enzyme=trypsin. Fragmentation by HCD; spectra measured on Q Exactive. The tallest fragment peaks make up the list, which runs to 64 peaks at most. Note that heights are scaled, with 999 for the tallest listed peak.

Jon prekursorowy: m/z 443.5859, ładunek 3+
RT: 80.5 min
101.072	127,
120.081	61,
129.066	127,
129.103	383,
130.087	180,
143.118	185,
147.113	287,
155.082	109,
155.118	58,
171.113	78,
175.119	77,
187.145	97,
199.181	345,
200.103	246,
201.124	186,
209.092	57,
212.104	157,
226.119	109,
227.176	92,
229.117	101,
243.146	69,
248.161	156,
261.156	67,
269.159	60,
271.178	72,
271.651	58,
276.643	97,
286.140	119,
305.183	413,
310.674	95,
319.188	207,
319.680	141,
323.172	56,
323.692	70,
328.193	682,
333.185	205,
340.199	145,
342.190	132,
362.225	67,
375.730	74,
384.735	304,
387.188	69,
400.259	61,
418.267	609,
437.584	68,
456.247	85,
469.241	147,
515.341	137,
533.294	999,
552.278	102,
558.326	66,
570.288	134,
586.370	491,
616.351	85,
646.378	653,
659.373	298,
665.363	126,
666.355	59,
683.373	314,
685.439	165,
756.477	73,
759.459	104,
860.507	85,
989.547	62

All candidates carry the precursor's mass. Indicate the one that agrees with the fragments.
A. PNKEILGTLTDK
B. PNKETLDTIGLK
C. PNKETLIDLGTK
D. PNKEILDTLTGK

The peptide is PNKETLIDLGTK (C).

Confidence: 0.99
Peak labels:
ion	m/z
y1-H2O	129.103
y1-NH3	130.087
internal LG-CO	143.118
y1	147.113
internal LG	171.113
internal LI-CO	199.181
y4-NH3(2+)	201.124
b2	212.104
b4-H2O(2+)	226.119
internal LI	227.176
internal ID	229.117
internal NK	243.146
y2	248.161
b5-H2O(2+)	276.643
internal DLG	286.140
y3	305.183
b3-NH3	323.172
y6(2+)	323.692
b6-H2O(2+)	333.185
b3	340.199
b6(2+)	342.190
internal DLGT	387.188
y4-H2O	400.259
y4	418.267
p-H2O(3+)	437.584
b8(2+)	456.247
b4	469.241
y5	533.294
b5-H2O	552.278
b5	570.288
y11(2+)	616.351
y6	646.378
b6-H2O	665.363
b6	683.373
y7	759.459
y8	860.507
y9	989.547